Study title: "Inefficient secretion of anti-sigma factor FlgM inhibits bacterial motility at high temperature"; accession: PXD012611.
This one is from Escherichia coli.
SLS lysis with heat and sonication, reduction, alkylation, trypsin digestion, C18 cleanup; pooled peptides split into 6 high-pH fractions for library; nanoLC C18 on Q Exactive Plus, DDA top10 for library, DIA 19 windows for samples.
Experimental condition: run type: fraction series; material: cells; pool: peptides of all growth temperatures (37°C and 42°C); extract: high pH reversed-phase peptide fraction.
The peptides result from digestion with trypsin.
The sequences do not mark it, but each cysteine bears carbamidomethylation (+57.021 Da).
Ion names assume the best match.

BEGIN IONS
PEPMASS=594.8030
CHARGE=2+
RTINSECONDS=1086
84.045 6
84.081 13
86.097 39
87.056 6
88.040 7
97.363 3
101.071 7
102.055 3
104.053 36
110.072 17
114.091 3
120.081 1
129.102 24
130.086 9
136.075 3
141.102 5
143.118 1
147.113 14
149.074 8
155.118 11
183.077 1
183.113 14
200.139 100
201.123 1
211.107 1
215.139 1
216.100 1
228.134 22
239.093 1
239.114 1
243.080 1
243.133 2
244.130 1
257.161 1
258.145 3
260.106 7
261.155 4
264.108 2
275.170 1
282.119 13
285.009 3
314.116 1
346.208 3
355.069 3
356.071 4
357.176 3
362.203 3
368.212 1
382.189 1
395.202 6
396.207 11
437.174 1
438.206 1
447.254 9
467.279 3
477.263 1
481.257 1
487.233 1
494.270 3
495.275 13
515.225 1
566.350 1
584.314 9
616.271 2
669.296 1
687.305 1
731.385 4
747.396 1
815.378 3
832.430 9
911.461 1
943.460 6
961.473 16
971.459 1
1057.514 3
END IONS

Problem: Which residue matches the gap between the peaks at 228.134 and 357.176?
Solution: Taking the difference yields 129.042, in agreement with glutamate (E), residue mass 129.043.

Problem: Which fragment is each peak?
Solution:
147.113 → y(1)
275.170 → y(2)
346.208 → y(3)
447.254 → y(4)
584.314 → y(5)
731.385 → y(6)
832.430 → y(7)
961.473 → y(8)
228.134 → b(2)
357.176 → b(3)
129.102 → y(1)-18
130.086 → y(1)-17
257.161 → y(2)-18
258.145 → y(2)-17
943.460 → y(8)-18
211.107 → b(2)-17
87.056 → a(1)
200.139 → a(2)
215.139 → int(IE-28)
239.114 → int(HT)
243.133 → int(IE)
438.206 → int(HTAQ)
487.233 → int(TFHT)
515.225 → int(ETFH)
84.045 → imm E-18
84.081 → imm K-17
86.097 → imm L/I
101.071 → imm Q
102.055 → imm E
110.072 → imm H
120.081 → imm F

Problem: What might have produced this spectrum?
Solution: NIETFHTAQK
Estimated confidence: 99%

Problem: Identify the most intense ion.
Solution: m/z 200.139 represents a(2), namely the first 2 residues (NI), charge 1+, minus CO.

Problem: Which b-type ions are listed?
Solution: b2 and b3.